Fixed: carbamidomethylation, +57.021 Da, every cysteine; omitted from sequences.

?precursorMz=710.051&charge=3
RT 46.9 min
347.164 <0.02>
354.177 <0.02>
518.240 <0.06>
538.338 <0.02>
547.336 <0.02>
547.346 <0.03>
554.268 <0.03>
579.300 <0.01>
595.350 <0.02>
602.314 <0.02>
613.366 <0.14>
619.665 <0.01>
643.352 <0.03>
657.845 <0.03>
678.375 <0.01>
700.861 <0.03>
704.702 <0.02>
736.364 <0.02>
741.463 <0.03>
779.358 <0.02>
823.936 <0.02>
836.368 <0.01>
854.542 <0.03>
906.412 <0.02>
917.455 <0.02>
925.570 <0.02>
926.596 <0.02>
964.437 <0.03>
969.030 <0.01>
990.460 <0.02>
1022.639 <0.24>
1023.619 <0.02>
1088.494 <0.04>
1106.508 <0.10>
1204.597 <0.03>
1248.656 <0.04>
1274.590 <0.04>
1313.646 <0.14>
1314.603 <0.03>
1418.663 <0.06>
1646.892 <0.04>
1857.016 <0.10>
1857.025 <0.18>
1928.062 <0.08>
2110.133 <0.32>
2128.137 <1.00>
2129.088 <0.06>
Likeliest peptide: EAAPLHCQGAAPALKPGQALK
Confidence: 0.99
Close rivals: none close
Modified residues: only the fixed ones
Calculated monoisotopic mass: 2127.1259 Da
Observed mass: 2127.131 Da
Order taken from the database: E1-A2, P4-L5, H6-C7, Q8-G9, P16-K21
Ions assigned: [(613.37, "y6"), (741.46, "y7"), (854.54, "y8"), (925.57, "y9"), (1022.64, "y10"), (547.34, "y11^2"), (1646.89, "y16"), (823.94, "y16^2"), (1857.02, "y18"), (1928.06, "y19"), (779.36, "b7"), (964.44, "b9"), (518.24, "b10^2"), (1106.51, "b11"), (1274.59, "b13"), (1088.49, "b11-H2O"), (2128.14, "parent"), (354.18, "int. PGQA")]

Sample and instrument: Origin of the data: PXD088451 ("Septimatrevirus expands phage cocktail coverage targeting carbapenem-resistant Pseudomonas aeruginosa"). Protease used: trypsin. Spectrometer: timsTOF HT.